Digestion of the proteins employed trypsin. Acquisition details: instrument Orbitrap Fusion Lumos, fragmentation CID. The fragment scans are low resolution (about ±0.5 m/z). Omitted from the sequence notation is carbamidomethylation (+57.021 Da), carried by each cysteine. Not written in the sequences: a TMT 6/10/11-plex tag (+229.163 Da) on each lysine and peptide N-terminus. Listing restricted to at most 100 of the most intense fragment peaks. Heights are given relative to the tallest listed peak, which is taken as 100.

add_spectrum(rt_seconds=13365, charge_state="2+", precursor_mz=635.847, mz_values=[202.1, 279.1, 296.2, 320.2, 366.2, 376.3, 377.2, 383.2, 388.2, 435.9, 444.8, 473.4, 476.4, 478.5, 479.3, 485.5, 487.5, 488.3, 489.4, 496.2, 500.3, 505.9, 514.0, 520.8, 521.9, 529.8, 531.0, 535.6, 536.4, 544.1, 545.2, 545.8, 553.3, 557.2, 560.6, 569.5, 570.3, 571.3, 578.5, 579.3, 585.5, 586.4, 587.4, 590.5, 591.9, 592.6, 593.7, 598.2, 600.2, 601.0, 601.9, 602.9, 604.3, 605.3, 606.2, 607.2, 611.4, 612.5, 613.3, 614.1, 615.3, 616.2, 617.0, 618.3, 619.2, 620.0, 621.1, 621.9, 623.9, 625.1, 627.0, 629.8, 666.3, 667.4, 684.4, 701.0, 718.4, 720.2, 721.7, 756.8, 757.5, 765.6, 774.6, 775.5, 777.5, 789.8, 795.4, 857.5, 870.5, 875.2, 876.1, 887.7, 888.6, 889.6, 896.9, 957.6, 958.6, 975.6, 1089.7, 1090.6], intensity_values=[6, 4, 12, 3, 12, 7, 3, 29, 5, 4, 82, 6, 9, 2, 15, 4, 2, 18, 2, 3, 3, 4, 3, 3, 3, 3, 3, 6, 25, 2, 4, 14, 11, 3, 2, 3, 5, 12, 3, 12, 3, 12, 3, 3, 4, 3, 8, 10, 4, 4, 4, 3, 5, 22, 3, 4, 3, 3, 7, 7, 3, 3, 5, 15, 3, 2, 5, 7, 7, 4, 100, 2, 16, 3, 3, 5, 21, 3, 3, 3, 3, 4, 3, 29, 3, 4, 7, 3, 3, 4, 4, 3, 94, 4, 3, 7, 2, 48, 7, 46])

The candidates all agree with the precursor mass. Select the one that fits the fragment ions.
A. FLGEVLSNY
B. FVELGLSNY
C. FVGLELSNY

Which one? B, FVELGLSNY. Matching the b and y ions to the spectrum gives 8 for A, 14 for B and 11 for C.

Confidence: confident
Fragment assignments: {"y2-NH3+": 279.1, "y2+": 296.2, "y3-NH3+": 366.2, "y3+": 383.2, "b2+": 476.4, "y4-NH3+": 479.3, "y4+": 496.2, "y5+": 553.3, "b3+": 605.3, "b3+ iso1": 606.2, "parent-H2O++": 627.0, "y6+": 666.3, "y6+ iso1": 667.4, "b4+": 718.4, "b5-H2O+": 757.5, "b5+": 775.5, "y7+": 795.4, "b6-H2O+": 870.5, "b6+": 888.6, "b6+ iso1": 889.6, "b7-H2O+": 957.6, "b7-H2O+ iso1": 958.6, "b7+": 975.6, "b8+": 1089.7}